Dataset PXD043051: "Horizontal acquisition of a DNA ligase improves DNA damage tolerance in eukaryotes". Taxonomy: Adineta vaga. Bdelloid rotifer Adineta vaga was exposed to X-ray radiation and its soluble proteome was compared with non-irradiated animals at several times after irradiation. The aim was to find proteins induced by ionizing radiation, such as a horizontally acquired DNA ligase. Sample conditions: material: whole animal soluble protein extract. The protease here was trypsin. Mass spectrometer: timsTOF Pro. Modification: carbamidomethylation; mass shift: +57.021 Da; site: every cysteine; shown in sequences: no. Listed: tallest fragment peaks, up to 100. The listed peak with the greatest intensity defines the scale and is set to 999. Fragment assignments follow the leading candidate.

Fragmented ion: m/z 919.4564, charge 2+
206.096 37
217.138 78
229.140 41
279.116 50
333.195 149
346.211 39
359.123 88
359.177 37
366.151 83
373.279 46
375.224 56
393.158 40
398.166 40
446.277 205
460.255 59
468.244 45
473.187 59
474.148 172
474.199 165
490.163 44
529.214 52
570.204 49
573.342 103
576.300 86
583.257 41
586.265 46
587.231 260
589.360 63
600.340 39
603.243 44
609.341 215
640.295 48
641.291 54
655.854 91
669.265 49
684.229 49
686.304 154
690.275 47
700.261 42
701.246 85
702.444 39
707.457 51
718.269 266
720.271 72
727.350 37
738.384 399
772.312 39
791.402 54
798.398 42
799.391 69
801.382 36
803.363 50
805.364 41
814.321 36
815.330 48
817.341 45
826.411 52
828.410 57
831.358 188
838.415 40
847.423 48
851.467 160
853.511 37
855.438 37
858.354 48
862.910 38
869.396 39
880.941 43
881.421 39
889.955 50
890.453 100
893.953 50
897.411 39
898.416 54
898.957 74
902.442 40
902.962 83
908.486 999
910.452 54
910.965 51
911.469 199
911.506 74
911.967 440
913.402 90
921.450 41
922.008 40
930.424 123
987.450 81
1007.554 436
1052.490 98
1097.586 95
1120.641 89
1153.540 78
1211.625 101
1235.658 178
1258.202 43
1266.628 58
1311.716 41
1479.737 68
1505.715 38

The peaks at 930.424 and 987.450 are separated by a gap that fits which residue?
For a gap of 57.026, the match is glycine (G), with residue mass 57.021.

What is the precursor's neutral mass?
1836.898 Da, calculated as (m/z − 1.00728) × 2.

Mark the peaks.
333.195: y2 +WK
446.277: y3 +L
609.341: y4 +Y
738.384: y5 +E
851.467: y6 +I
908.486: y7 +G
1007.554: y8 +V
1120.641: y9 +L
1235.658: y10 +D
1479.737: y12 +DE
862.910: y14++ +MN
359.177: b3 +LMN
474.199: b4 +D
603.243: b5 +E
718.269: b6 +D
831.358: b7 +L
930.424: b8 +V
987.450: b9 +G
1505.715: b13
700.261: b6-H2O
701.246: b6-NH3
814.321: b7-NH3
913.402: b8-NH3
217.138: a2
690.275: a6
803.363: a7
910.452: precursor-H2O++
359.123: internal-NDE
473.187: internal-DEDL
474.148: internal-NDED
490.163: internal-MNDE

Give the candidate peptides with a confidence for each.
- LMNDEDLVGIEYLWK [high]
Likely also present: MFSYVNDEFYGLLIK, 2+, precursor 919.96. Ions: b2 279.116, b3 366.151, y3 373.279, b4 529.214, y9 1097.586, y10 1211.625